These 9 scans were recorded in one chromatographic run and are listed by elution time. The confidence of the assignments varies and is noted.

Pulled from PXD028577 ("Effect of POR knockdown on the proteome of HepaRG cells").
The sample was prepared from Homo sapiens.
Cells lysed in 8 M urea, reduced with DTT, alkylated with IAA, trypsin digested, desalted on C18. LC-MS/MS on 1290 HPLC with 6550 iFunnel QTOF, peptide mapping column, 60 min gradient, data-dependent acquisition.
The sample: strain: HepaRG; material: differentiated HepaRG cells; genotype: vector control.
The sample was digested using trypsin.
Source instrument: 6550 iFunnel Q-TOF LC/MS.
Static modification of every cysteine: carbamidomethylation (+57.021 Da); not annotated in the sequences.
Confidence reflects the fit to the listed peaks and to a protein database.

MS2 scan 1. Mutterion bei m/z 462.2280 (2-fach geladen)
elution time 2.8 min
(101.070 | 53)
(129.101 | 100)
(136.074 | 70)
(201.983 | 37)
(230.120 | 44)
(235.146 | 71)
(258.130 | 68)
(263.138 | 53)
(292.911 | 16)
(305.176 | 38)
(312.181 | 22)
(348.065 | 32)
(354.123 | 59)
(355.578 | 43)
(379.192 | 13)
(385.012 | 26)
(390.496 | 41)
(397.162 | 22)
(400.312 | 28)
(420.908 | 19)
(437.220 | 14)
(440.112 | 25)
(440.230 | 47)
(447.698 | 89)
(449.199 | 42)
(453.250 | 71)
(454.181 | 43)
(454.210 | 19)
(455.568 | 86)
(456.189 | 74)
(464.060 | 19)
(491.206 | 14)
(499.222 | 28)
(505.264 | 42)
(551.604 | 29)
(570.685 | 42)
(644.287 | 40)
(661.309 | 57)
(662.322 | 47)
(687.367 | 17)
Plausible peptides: not identified

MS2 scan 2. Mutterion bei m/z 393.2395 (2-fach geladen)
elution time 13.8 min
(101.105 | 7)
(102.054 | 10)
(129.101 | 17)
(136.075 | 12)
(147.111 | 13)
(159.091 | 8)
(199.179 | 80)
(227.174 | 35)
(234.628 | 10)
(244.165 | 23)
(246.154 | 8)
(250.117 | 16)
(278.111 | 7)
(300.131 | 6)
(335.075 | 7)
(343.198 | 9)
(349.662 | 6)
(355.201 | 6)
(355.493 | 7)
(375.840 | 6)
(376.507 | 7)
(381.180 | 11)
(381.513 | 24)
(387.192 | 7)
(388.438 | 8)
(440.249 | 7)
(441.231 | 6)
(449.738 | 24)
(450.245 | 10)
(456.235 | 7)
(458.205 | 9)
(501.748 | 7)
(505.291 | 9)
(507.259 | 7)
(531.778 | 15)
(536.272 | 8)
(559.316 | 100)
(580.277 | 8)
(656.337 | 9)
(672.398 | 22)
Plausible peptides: none found

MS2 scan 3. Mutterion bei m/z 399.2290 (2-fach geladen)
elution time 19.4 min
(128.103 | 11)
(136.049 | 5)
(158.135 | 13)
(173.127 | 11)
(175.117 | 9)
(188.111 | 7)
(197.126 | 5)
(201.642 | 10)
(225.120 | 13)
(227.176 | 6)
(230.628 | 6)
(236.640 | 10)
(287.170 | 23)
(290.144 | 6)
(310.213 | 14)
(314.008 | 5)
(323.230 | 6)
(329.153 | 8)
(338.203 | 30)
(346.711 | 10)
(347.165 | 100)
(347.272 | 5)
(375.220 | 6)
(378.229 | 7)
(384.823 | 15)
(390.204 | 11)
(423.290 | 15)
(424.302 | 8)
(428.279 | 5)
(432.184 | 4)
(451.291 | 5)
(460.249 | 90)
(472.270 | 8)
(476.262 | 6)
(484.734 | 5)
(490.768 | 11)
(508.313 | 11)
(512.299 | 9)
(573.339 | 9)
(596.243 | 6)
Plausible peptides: unknown

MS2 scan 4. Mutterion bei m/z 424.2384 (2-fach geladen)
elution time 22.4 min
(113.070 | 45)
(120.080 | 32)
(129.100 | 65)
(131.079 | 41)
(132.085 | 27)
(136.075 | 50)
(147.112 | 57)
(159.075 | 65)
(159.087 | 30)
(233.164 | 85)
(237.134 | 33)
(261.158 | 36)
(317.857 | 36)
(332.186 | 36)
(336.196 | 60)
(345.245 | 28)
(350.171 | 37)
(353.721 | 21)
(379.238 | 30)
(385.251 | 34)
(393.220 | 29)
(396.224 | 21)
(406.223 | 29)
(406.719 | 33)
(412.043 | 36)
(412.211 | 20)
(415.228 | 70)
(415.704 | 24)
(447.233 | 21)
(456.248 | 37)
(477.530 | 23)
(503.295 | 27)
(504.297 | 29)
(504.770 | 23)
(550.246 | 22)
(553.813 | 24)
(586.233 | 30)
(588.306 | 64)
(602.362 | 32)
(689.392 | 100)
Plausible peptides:
1. GTSVGWLK (fair, 75%)
Fragment assignments:
(113.070 | 45) ?
(120.080 | 32) ?
(129.100 | 65) y1-H2O
(131.079 | 41) a2
(132.085 | 27) ?
(136.075 | 50) ?
(147.112 | 57) y1
(159.075 | 65) b2
(159.087 | 30) ?
(233.164 | 85) ?
(237.134 | 33) ?
(261.158 | 36) ?
(317.857 | 36) ?
(332.186 | 36) ?
(336.196 | 60) y6-H2O^2
(345.245 | 28) ?
(350.171 | 37) ?
(353.721 | 21) ?
(379.238 | 30) ?
(385.251 | 34) ?
(393.220 | 29) ?
(396.224 | 21) ?
(406.223 | 29) ?
(406.719 | 33) ?
(412.043 | 36) ?
(412.211 | 20) ?
(415.228 | 70) prec-H2O^2
(415.704 | 24) ?
(447.233 | 21) ?
(456.248 | 37) ?
(477.530 | 23) ?
(503.295 | 27) y4
(504.297 | 29) ?
(504.770 | 23) ?
(550.246 | 22) ?
(553.813 | 24) ?
(586.233 | 30) ?
(588.306 | 64) ?
(602.362 | 32) y5
(689.392 | 100) y6

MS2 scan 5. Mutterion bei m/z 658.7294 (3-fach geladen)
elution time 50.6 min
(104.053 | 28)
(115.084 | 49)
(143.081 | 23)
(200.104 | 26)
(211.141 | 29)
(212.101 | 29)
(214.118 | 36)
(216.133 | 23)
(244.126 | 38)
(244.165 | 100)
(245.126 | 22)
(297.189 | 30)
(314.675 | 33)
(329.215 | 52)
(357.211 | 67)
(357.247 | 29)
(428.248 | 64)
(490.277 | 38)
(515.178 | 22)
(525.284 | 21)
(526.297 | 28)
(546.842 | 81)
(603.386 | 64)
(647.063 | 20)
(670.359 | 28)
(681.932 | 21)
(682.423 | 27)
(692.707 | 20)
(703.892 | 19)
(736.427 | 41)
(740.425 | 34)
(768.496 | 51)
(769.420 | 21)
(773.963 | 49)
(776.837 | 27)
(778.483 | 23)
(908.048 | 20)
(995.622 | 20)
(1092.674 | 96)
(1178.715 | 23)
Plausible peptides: unassigned

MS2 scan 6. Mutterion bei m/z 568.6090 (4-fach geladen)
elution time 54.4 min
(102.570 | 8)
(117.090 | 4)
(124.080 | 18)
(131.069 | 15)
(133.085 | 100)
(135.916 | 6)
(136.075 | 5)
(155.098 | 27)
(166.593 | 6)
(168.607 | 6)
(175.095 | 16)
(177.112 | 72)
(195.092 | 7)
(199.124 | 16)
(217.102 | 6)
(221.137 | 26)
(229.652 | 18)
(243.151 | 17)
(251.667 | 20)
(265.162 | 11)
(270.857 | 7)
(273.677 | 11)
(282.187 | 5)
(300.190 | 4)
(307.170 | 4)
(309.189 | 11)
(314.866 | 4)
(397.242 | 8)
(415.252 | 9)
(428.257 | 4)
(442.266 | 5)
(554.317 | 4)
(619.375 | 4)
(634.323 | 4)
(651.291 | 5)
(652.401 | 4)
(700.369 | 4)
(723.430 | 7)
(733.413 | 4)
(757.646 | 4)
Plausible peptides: none found

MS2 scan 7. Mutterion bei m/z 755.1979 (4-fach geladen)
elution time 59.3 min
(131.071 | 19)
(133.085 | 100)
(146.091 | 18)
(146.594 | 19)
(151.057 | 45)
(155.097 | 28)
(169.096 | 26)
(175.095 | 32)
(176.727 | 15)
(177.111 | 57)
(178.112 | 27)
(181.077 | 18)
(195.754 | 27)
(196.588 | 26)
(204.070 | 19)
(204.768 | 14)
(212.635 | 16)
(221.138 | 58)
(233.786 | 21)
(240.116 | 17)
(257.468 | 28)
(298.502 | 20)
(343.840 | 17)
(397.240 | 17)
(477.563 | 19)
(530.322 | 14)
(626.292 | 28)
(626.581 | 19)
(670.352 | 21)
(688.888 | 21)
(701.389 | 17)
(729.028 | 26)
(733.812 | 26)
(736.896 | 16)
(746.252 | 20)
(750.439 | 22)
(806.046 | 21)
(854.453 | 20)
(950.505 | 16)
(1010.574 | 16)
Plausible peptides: unidentified

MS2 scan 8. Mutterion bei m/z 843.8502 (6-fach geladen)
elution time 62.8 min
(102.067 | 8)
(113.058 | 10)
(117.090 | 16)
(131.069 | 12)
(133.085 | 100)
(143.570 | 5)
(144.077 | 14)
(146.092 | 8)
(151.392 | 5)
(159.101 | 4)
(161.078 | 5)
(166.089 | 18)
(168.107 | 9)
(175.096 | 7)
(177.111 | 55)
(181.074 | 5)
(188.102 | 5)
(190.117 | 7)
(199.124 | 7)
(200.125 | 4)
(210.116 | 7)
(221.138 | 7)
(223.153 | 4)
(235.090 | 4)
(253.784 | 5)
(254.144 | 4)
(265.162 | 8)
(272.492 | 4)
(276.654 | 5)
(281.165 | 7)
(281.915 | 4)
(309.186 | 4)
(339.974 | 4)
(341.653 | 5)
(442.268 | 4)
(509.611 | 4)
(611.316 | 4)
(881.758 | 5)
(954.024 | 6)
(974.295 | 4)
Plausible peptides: no reliable match

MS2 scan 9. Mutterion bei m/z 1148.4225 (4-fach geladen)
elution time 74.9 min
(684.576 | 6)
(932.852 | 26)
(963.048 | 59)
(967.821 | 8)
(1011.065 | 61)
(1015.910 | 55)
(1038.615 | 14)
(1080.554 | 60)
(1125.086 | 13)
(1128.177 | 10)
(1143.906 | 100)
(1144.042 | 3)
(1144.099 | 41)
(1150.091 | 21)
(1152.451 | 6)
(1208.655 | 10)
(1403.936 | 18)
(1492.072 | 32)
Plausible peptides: none found